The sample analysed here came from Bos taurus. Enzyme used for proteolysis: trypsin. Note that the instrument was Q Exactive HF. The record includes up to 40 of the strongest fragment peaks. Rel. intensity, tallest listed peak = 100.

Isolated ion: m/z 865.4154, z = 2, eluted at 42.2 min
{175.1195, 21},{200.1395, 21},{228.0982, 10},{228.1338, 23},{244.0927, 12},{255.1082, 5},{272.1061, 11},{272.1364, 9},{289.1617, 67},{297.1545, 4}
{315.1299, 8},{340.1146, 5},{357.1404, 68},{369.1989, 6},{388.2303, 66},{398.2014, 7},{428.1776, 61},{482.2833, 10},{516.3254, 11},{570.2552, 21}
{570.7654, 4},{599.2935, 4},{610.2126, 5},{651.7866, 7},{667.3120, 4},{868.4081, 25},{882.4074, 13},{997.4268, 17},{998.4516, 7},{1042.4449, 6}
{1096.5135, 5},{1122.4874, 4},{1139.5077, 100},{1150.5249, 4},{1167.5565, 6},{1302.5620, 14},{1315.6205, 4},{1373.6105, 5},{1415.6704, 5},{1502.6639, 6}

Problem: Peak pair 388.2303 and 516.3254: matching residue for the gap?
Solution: Delta = 128.0951; match: lysine (K) (residue mass 128.0950).

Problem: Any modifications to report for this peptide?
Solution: Yes. Modification entry: trioxidation on C12.

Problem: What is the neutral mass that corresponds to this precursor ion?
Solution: Result 1728.816 Da; calc: (m/z − 1.00728) × 2.

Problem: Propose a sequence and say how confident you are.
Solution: NLSTFAVDGGTC[Trioxidation]KVNR
Probability correct: 90%
Other possibilities: n/a

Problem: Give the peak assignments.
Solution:
  175.1195 y1
  289.1617 y2
  388.2303 y3
  516.3254 y4
  667.3120 y5
  882.4074 y8
  997.4268 y9
  1096.5135 y10
  1167.5565 y11
  1415.6704 y13
  1502.6639 y14
  228.1338 b2
  272.1364 y2-NH3
  1150.5249 y11-NH3
  297.1545 b3-H2O
  398.2014 b4-H2O
  200.1395 a2

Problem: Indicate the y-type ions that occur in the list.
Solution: y1, y2, y3, y4, y5, y8, y9, y10, y11, y13 and y14.